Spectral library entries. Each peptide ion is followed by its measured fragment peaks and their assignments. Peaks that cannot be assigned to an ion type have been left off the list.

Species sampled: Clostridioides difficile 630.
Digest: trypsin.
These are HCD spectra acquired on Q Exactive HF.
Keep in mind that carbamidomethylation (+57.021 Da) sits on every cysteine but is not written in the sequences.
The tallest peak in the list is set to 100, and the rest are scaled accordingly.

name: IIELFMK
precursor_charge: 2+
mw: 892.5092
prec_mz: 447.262
mz: [120.0812,129.1023,147.1129,199.1806,278.1522,425.2214,538.3099,649.3412,667.3516,780.4357]
intensity: [100.0,21.0,5.4,33.9,15.6,11.5,4.2,4.1,23.8,13.4]
assignment: ["immonium F","y1-H2O","y1","a2","y2","y3","y4","y5-H2O","y5","y6"]
Confidence: secure, 99%

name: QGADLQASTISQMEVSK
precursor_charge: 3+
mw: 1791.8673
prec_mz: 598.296
mz: [101.0715,129.0661,129.1024,147.1125,201.1231,216.0980,216.1360,234.1450,242.1501,261.0903,333.2137,347.1383,354.1389,355.1239,357.1767,372.1552,444.2445,462.2556,467.2257,468.2103,476.1804,485.2358,593.2974,595.2854,596.2695,613.2940,666.3230,667.3101,684.3295,704.3297,721.3552,808.3883,854.3991,921.4731,1022.5173,1109.5535]
intensity: [15.3,12.8,14.6,11.5,7.0,17.7,7.3,29.6,7.8,9.8,20.9,7.3,12.9,29.2,7.7,12.3,6.7,15.3,14.7,14.4,16.5,18.9,23.6,16.5,11.2,20.7,9.5,13.1,7.9,11.8,15.3,100.0,9.2,23.7,11.8,8.7]
assignment: ["a1","GA internal","y1-H2O","y1","IS internal","SQ internal","y2-H2O","y2","LQ internal","ME internal","y3","SQM internal","b4-H2O","b4-NH3","DLQ internal","b4","y4-H2O","y4","b5-H2O","b5-NH3","SQME internal","b5","y5","b6-H2O","b6-NH3","b6","b7-H2O","b7-NH3","b7","y6-NH3","y6","y7","b9-H2O","y8","y9","y10"]
Confidence: secure, 99%

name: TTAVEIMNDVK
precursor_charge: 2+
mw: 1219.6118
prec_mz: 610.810
mz: [129.1026,130.0865,147.1130,175.1066,185.0924,203.1030,246.1816,256.1293,274.1395,300.1555,344.1823,345.2141,361.1173,361.2082,373.2095,475.2530,606.2914,719.3779,830.4076,848.4177,947.4868,1018.5268]
intensity: [54.0,65.9,54.5,41.1,79.5,28.0,24.8,73.1,26.3,100.0,7.3,8.6,18.7,10.1,8.0,18.6,43.3,39.2,12.7,63.8,36.7,46.6]
assignment: ["y1-H2O","y1-NH3","y1","a2","b2-H2O","b2","y2","b3-H2O","b3","AVE internal","y3-NH3","a4","MND internal","y3","b4","y4","y5","y6","y7-H2O","y7","y8","y9"]
Confidence: secure, 99%

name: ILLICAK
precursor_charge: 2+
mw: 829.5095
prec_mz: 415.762
mz: [129.1026,130.0862,133.0434,147.1133,199.1808,200.1375,201.1224,204.0800,218.1501,227.1756,232.0758,274.1216,340.2582,345.1587,360.1687,361.1539,378.1810,387.2048,458.2440,491.2645,500.2891,604.3489,717.4333]
intensity: [13.0,4.9,12.2,13.7,100.0,1.4,5.1,5.7,17.1,37.2,11.5,5.9,1.8,7.2,1.8,2.8,73.8,16.5,2.7,32.2,1.3,83.0,37.8]
assignment: ["y1-H2O","y1-NH3","immonium C(cam)","y1","a2","y2-H2O","y2-NH3","CA-CO internal","y2","b2","CA internal","IC internal","b3","ICA internal","y3-H2O","y3-NH3","y3","LIC internal","LICA internal","y4","LLIC internal","y5","y6"]
Confidence: secure, 99%

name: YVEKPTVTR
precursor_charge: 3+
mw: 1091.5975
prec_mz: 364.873
mz: [102.0555,136.0759,158.0928,173.1285,175.1191,201.1232,229.1181,235.1445,259.1402,276.1662,287.1720,342.7062,351.2189,375.2340,406.7372,465.2718,476.2844,555.3250,556.3142,573.3364,701.4308,830.4670]
intensity: [2.0,100.0,2.6,1.7,15.3,6.5,2.0,21.7,1.9,6.3,9.1,1.8,6.2,5.5,3.6,2.1,7.7,6.4,3.8,79.6,8.2,2.4]
assignment: ["immonium E","immonium Y","y1-NH3","TV-CO internal","y1","TV internal","VE internal","a2","y2-NH3","y2","y5^2","y6-NH3^2","y6^2","y3","y7-H2O^2","y8^2","y4","y5-H2O","y5-NH3","y5","y6","y7"]
Confidence: secure, 99%